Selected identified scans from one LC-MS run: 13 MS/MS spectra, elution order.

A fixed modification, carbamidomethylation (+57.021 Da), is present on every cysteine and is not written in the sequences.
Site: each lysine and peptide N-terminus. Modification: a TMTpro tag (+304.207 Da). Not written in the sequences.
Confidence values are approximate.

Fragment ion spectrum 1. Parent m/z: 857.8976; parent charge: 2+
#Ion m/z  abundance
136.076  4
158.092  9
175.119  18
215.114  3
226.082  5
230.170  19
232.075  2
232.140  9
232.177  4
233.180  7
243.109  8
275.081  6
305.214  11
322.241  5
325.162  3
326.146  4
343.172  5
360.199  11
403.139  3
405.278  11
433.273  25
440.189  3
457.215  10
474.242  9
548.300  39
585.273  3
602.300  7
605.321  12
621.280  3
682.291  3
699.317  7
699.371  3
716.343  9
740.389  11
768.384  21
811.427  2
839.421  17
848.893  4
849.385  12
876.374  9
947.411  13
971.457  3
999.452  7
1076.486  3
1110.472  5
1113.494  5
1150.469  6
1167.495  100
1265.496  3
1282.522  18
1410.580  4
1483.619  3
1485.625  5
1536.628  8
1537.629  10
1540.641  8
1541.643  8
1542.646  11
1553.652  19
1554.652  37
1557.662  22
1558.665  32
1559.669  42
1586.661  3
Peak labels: 175.119 y1, 232.140 y2, 360.199 y3, 474.242 y4, 602.300 y5, 716.343 y6, 876.374 y7, 947.411 y8, 1110.472 y9, 1167.495 y10, 1282.522 y11, 433.273 b1, 548.300 b2, 605.321 b3, 768.384 b4, 839.421 b5, 999.452 b6, 1113.494 b7, 158.092 y1-NH3, 215.114 y2-NH3, 343.172 y3-NH3, 457.215 y4-NH3, 585.273 y5-NH3, 699.317 y6-NH3, 1150.469 y10-NH3, 1265.496 y11-NH3, 405.278 a1, 740.389 a4, 811.427 a5, 971.457 a6, 848.893 precursor-H2O^2, 849.385 precursor-NH3^2, 232.075 int(AC), 243.109 int(NQ), 275.081 int(CN), 403.139 int(CNQ), 136.076 imm Y, 305.214 intact tag
Candidates, best first:
* QDGYACNQNQGR	99%

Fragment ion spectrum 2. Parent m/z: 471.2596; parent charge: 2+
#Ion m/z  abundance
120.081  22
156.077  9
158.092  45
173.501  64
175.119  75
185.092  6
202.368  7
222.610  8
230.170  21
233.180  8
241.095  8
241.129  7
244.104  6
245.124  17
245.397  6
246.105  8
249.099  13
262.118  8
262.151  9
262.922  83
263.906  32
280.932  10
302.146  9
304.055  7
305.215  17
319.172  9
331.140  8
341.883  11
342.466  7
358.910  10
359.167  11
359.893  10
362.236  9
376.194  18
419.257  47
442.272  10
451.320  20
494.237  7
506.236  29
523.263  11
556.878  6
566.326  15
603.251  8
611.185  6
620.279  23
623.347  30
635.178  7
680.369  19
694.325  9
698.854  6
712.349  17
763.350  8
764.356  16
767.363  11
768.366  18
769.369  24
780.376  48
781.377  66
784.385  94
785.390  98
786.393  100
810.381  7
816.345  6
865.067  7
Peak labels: 175.119 y1, 262.151 y2, 319.172 y3, 376.194 y4, 523.263 y5, 362.236 b1, 419.257 b2, 566.326 b3, 623.347 b4, 680.369 b5, 158.092 y1-NH3, 245.124 y2-NH3, 302.146 y3-NH3, 359.167 y4-NH3, 506.236 y5-NH3, 262.118 int(GFG), 120.081 imm F, 305.215 intact tag
Candidates, best first:
* GGFGGSR	99%

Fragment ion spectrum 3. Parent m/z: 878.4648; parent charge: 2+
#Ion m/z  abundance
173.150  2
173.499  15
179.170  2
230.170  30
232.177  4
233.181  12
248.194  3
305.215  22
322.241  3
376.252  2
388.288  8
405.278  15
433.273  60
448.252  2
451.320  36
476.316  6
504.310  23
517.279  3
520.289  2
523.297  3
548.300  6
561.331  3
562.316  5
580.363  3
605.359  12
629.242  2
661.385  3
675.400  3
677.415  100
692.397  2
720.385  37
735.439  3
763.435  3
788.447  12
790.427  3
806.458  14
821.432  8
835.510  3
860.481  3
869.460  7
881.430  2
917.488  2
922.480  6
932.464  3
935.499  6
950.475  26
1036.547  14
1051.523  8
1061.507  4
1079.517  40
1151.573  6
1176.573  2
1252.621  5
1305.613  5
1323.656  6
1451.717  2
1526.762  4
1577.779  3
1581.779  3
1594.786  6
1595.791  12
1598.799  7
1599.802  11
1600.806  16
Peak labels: 451.320 y1, 580.363 y2, 677.415 y3, 806.458 y4, 935.499 y5, 1036.547 y6, 1151.573 y7, 1252.621 y8, 1323.656 y9, 433.273 b1, 504.310 b2, 605.359 b3, 720.385 b4, 821.432 b5, 950.475 b6, 1079.517 b7, 1176.573 b8, 1305.613 b9, 788.447 y4-H2O, 917.488 y5-H2O, 932.464 b6-H2O, 1061.507 b7-H2O, 405.278 a1, 476.316 a2, 922.480 a6, 1051.523 a7, 869.460 precursor-H2O^2, 305.215 intact tag
Candidates, best first:
* QATDTEEPEK	99%

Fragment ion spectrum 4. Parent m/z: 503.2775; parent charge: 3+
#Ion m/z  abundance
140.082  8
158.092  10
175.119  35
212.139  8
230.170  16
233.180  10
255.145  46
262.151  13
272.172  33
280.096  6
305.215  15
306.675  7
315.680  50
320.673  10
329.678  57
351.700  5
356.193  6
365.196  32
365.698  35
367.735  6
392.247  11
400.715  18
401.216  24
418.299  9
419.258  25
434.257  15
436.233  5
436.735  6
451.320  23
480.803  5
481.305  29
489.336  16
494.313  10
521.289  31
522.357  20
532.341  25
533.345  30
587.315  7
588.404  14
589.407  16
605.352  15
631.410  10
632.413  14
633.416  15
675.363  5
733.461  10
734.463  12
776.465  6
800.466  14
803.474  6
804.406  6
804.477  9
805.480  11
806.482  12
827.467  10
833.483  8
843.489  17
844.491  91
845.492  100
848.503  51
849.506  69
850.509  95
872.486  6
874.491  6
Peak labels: 175.119 y1, 272.172 y2, 605.352 y5, 392.247 b1, 675.363 b4, 804.406 b5, 158.092 y1-NH3, 255.145 y2-NH3, 305.215 intact tag
Candidates, best first:
* SPGEEVPVHPR	90%

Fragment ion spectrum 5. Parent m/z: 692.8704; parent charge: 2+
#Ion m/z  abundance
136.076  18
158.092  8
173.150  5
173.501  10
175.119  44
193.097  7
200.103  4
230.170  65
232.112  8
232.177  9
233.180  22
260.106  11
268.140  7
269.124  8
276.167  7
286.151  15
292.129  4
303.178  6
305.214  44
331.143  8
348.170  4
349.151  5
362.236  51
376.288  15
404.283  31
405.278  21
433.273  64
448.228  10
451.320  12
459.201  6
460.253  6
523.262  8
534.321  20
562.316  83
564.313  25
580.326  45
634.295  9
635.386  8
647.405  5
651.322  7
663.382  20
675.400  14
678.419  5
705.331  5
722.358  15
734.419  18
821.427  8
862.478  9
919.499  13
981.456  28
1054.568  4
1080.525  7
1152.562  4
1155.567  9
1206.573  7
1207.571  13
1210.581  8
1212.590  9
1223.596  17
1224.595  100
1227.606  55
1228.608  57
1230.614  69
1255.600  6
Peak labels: 175.119 y1, 303.178 y2, 523.262 y4, 651.322 y5, 722.358 y6, 821.427 y7, 981.456 y8, 404.283 b1, 564.313 b2, 663.382 b3, 734.419 b4, 862.478 b5, 919.499 b6, 158.092 y1-NH3, 286.151 y2-NH3, 448.228 y3-H2O, 634.295 y5-NH3, 705.331 y6-NH3, 376.288 a1, 635.386 a3, 331.143 int(CVA), 349.151 int(QGY), 459.201 int(CVAQ), 136.076 imm Y, 305.214 intact tag
Candidates, best first:
* VCVAQGYQR	99%

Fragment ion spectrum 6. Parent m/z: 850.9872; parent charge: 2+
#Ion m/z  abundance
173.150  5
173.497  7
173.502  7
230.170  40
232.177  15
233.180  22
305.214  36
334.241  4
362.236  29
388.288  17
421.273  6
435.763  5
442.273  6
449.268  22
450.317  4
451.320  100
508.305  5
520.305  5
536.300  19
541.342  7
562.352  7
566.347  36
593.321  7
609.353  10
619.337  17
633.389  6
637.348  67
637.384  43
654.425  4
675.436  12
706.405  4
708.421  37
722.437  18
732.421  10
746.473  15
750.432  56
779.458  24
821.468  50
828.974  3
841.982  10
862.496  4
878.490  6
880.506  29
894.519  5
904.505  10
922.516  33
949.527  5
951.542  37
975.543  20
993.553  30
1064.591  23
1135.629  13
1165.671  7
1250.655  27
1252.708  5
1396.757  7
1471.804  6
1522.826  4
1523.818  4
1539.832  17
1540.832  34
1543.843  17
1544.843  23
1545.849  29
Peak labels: 451.320 y1, 566.347 y2, 637.384 y3, 708.421 y4, 779.458 y5, 880.506 y6, 951.542 y7, 1165.671 y9, 1252.708 y10, 362.236 b1, 449.268 b2, 536.300 b3, 637.348 b4, 750.432 b5, 821.468 b6, 922.516 b7, 993.553 b8, 1064.591 b9, 1135.629 b10, 1250.655 b11, 862.496 y6-H2O, 619.337 b4-H2O, 732.421 b5-H2O, 904.505 b7-H2O, 975.543 b8-H2O, 334.241 a1, 421.273 a2, 508.305 a3, 609.353 a4, 722.437 a5, 894.519 a7, 841.982 precursor-H2O^2, 305.214 intact tag
Candidates, best first:
* GSSTIATAAADK	99%

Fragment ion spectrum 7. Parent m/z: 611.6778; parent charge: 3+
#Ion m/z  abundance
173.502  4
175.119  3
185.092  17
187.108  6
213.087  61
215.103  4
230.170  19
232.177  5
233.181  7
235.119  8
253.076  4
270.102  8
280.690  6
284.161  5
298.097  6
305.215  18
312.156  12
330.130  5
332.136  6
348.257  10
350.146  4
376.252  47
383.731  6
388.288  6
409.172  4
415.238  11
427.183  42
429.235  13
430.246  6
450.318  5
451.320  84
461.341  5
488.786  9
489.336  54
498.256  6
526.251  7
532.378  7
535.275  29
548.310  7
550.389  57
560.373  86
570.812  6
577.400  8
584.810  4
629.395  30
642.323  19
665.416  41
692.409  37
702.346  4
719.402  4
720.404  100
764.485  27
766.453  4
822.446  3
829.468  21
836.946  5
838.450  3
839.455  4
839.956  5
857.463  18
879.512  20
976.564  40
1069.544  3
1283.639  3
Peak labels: 451.320 y1, 550.389 y2, 665.416 y3, 764.485 y4, 879.512 y5, 976.564 y6, 488.786 y6^2, 376.252 b1, 489.336 b2, 560.373 b3, 720.404 b4, 857.463 b5, 429.235 b5^2, 1069.544 b7, 535.275 b7^2, 584.810 b8^2, 1283.639 b9, 642.323 b9^2, 548.310 y7-H2O^2, 839.455 b5-H2O, 348.257 a1, 461.341 a2, 532.378 a3, 692.409 a4, 829.468 a5, 185.092 int(PD-CO), 187.108 int(DV-CO), 213.087 int(PD), 215.103 int(DV), 235.119 int(HP), 270.102 int(CH-CO), 298.097 int(CH), 312.156 int(PDV), 330.130 int(DVD), 350.146 int(HPD), 427.183 int(PDVD), 526.251 int(PDVDV), 305.215 intact tag
Candidates, best first:
* ALACHPDVDVK	99%

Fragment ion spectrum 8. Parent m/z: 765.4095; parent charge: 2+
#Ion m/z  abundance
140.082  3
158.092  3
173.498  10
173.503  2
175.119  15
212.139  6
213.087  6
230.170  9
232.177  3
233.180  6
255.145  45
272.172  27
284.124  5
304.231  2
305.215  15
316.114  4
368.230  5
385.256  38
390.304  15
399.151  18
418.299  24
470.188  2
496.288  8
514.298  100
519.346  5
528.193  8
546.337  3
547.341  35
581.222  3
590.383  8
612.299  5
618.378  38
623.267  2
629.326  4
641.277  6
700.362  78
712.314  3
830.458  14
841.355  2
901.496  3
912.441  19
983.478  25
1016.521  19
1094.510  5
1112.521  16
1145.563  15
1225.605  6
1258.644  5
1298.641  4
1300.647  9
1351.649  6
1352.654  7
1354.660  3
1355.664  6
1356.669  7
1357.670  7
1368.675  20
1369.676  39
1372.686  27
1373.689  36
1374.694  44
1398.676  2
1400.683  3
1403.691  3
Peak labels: 175.119 y1, 272.172 y2, 385.256 y3, 514.298 y4, 629.326 y5, 700.362 y6, 912.441 y8, 983.478 y9, 1112.521 y10, 418.299 b1, 547.341 b2, 618.378 b3, 830.458 b5, 901.496 b6, 1016.521 b7, 1145.563 b8, 1258.644 b9, 158.092 y1-NH3, 255.145 y2-NH3, 368.230 y3-NH3, 496.288 y4-H2O, 612.299 y5-NH3, 1094.510 y10-H2O, 390.304 a1, 519.346 a2, 590.383 a3, 213.087 int(PD), 284.124 int(APD), 316.114 int(ADE), 399.151 int(PDAD), 528.193 int(PDADE), 641.277 int(PDADEL), 305.215 intact tag
Candidates, best first:
* LEAPDADELPR	99%

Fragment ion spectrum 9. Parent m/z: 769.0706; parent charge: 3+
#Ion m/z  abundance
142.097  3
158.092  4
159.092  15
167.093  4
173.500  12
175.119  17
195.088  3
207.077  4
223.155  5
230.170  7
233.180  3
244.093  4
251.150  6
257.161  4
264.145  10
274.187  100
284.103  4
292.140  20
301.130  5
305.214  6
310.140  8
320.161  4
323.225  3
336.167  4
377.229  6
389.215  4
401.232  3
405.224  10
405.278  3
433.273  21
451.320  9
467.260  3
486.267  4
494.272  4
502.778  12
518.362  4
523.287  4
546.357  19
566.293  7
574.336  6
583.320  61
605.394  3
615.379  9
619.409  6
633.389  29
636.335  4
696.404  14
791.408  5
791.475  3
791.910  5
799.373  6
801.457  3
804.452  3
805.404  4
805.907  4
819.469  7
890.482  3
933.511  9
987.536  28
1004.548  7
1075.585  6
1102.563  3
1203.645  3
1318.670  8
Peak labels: 175.119 y1, 274.187 y2, 389.215 y3, 486.267 y4, 583.320 y5, 696.404 y6, 890.482 y8, 987.536 y9, 494.272 y9^2, 1102.563 y10, 433.273 b1, 546.357 b2, 633.389 b3, 819.469 b4, 933.511 b5, 1004.548 b6, 1075.585 b7, 1203.645 b8, 1318.670 b9, 805.404 b12^2, 158.092 y1-NH3, 257.161 y2-NH3, 566.293 y5-NH3, 615.379 b3-H2O, 801.457 b4-H2O, 405.278 a1, 518.362 a2, 605.394 a3, 791.475 a4, 167.093 int(GH-CO), 195.088 int(GH), 223.155 int(HL-CO), 244.093 int(QD), 251.150 int(HL), 292.140 int(PGH), 301.130 int(WN), 310.140 int(PPD), 405.224 int(PGHL), 159.092 imm W, 305.214 intact tag, 805.907 b12^2 13C
Candidates, best first:
* QLSWNAAQDPGHLPPDVR	99%

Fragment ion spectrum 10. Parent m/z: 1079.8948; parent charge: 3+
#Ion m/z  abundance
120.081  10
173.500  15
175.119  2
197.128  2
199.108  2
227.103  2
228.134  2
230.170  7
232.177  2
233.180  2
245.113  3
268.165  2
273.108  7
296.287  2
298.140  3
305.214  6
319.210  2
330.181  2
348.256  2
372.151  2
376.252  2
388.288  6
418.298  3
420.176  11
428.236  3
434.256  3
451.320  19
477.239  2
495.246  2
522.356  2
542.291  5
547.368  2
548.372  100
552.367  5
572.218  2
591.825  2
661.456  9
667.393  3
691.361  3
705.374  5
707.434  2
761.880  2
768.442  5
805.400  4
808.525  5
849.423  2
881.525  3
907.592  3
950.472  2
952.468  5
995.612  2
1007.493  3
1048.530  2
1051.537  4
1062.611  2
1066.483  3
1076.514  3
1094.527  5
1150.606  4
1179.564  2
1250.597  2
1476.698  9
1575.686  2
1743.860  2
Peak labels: 451.320 y1, 552.367 y2, 667.393 y3, 768.442 y4, 881.525 y5, 434.256 b1, 691.361 b3, 805.400 b4, 952.468 b5, 1051.537 b6, 1150.606 b7, 120.081 imm F, 305.214 intact tag
Candidates, best first:
* EEQNFVVQNEINNM[Oxidation]SFLITDTK	99%

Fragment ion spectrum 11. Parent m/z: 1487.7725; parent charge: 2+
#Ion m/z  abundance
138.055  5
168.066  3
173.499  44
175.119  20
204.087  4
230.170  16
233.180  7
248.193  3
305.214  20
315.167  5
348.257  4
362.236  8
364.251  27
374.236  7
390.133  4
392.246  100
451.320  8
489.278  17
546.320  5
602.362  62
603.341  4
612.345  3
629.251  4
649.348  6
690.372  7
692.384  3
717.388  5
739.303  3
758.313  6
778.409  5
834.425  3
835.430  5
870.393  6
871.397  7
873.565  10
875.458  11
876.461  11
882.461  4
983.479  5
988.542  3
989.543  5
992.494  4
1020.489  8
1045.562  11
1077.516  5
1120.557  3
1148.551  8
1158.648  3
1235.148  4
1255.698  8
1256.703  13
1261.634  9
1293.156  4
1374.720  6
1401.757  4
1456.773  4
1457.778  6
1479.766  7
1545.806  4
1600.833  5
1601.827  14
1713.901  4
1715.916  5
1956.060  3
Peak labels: 175.119 y1, 489.278 y5, 602.362 y6, 717.388 y7, 875.458 y9, 988.542 y10, 1045.562 y11, 1158.648 y12, 1255.698 y13, 1456.773 y16, 1600.833 y18, 1713.901 y19, 392.246 b1, 546.320 b3, 603.341 b4, 690.372 b5, 834.425 b7, 1020.489 b9, 1077.516 b10, 1148.551 b11, 1261.634 b12, 1374.720 b13, 364.251 a1, 992.494 a9, 1120.557 a11, 315.167 int(IGSG), 305.214 intact tag, 876.461 y9 13C, 1457.778 y16 13C
Candidates, best first:
* SPGGSSGGEGALIGSGGSPLGLGTDIGGSIR	99%

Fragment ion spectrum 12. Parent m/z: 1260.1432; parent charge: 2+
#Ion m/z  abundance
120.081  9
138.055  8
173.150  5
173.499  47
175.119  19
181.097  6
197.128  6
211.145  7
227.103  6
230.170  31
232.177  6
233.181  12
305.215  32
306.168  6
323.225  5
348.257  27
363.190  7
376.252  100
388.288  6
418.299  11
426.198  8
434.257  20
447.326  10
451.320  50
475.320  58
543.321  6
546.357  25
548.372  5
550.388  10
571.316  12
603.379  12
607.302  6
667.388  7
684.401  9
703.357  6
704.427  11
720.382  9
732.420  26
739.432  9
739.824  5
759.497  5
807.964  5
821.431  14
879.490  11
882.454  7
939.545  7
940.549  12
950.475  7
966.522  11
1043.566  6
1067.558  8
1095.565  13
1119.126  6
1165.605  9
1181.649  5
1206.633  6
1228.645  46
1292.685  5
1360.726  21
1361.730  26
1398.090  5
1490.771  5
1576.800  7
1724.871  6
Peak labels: 175.119 y1, 376.252 b1, 475.320 b2, 546.357 b3, 603.379 b4, 732.420 b5, 879.490 b6, 966.522 b7, 1095.565 b8, 720.382 y6-CH4SO, 821.431 y7-CH4SO, 950.475 y8-CH4SO, 1360.726 y12-CH4SO, 1576.800 y14-CH4SO, 348.257 a1, 447.326 a2, 704.427 a5, 120.081 imm F, 305.215 intact tag, 1361.730 y12-CH4SO 13C
Candidates, best first:
* AVAGEFSEPVTLETPAFM[Oxidation]FR	90%

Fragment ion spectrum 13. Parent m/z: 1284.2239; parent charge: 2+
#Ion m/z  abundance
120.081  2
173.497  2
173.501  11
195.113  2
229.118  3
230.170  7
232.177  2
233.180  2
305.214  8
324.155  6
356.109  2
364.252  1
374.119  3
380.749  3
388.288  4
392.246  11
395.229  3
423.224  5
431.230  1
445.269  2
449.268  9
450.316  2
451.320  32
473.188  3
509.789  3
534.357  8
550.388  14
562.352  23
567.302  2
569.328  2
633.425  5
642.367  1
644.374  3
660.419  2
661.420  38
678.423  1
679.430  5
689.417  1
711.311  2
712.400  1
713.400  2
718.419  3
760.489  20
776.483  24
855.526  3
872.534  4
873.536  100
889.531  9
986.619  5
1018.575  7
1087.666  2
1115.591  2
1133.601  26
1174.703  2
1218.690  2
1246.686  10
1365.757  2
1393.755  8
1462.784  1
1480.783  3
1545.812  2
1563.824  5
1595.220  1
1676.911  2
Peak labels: 451.320 y1, 550.388 y2, 679.430 y3, 776.483 y4, 873.536 y5, 986.619 y6, 1087.666 y7, 1174.703 y8, 392.246 b1, 449.268 b2, 562.352 b3, 661.420 b4, 760.489 b5, 889.531 b6, 1018.575 b7, 1133.601 b8, 1246.686 b9, 1393.755 b10, 1480.783 b11, 855.526 y5-H2O, 1115.591 b8-H2O, 1462.784 b11-H2O, 1563.824 b12-H2O, 1676.911 b13-H2O, 364.252 a1, 534.357 a3, 633.425 a4, 1218.690 a9, 1365.757 a10, 195.113 int(PP), 229.118 int(VE), 324.155 int(PPE), 356.109 int(EED-H2O), 374.119 int(EED), 423.224 int(PPEV), 473.188 int(VEED), 120.081 imm F, 305.214 intact tag
Candidates, best first:
* SGLVVEEDLFSTLPPEVK	99%

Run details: The sample was taken from Rattus norvegicus. Conditions of this sample: material: whole brain. Protease for the digest: trypsin. Precursors were fragmented using HCD; instrument: Orbitrap Fusion.